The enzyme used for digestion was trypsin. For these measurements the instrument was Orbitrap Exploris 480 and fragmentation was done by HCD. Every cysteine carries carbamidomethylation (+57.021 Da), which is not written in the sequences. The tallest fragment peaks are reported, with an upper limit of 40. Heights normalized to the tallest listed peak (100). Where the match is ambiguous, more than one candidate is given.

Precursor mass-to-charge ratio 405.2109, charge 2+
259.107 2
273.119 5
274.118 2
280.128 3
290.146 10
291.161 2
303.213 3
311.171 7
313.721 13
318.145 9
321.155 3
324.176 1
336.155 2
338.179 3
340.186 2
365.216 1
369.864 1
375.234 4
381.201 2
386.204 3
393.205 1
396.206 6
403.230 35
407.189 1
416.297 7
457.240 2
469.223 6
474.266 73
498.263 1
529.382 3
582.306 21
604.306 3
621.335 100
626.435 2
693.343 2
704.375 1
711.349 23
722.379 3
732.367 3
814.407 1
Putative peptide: TSFANAAK (confidence 90%)
Modifications: none | Molecular formula: C35H56N10O12 | Precursor error: -0.8 ppm
Fragment ions:
mz,ion
311.171,y6++
318.145,b3-H2O
336.155,b3
386.204,y4-NH3
396.206,precursor-H2O++
403.230,y4
407.189,b4
457.240,y5-NH3
474.266,y5
604.306,y6-NH3
621.335,y6